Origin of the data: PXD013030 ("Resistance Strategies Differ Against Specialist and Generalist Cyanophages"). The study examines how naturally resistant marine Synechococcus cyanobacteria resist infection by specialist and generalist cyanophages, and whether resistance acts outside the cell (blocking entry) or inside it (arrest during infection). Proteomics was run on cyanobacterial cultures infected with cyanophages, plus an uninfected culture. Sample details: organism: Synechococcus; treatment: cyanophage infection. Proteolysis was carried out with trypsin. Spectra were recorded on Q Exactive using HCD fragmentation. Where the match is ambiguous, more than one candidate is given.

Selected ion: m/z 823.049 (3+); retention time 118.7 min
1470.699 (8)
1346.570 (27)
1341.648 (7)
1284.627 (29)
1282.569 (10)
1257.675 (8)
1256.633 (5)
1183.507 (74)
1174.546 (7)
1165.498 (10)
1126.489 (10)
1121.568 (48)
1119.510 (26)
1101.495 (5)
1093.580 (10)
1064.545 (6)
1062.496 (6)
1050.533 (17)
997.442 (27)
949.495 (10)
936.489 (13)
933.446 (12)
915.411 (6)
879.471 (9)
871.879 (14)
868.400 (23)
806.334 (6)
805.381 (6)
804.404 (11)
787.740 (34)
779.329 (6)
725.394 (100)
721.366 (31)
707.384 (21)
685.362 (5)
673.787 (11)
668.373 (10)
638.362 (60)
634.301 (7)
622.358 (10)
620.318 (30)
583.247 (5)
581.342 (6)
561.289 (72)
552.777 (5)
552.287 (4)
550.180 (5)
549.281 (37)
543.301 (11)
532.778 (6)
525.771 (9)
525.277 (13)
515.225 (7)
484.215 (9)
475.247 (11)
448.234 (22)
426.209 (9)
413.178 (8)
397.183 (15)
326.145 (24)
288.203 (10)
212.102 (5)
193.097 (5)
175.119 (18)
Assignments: 175.119 (y1 +R) | 288.203 (y2 +L) | 448.234 (y3 +C(+57.02)) | 549.281 (y4 +T) | 620.318 (y5 +A) | 721.366 (y6 +T) | 868.400 (y7 +M(+15.99)) | 997.442 (y8 +E) | 1126.489 (y9 +E) | 1183.507 (y10 +G) | 1346.570 (y11 +Y) | 673.787 (y11²⁺) | 871.879 (y16²⁺) | 426.209 (b3 +(+57.02)-RPD) | 525.277 (b4 +V) | 638.362 (b5 +I) | 725.394 (b6 +S) | 879.471 (b8 +PG) | 936.489 (b9 +G) | 1050.533 (b10 +N) | 525.771 (b10²⁺) | 1121.568 (b11 +A) | 561.289 (b11²⁺) | 1284.627 (b12 +Y) | 1341.648 (b13 +G) | 1470.699 (b14 +E) | 804.404 (y7-CH4SO) | 933.446 (y8-CH4SO) | 1119.510 (y10-CH4SO) | 1165.498 (y10-H2O) | 583.247 (y10-H2O²⁺) | 1282.569 (y11-CH4SO) | 707.384 (b6-H2O) | 552.287 (b11-H2O²⁺) | 552.777 (b11-NH3²⁺) | 634.301 (b12-NH3²⁺) | 1093.580 (a11) | 1256.633 (a12) | 212.102 (internal-PGG) | 326.145 (internal-PGGN) | 397.183 (internal-PGGNA)
What it could be:
1. (+57.02)-RPDVISPGGNAYGEEM(+15.99)TATC(+57.02)LR (prob. 50%)
2. RPD(+57.02)VISPGGNAYGEEM(+15.99)TATC(+57.02)LR (prob. 20%)
Precursor neutral mass: 2466.125 Da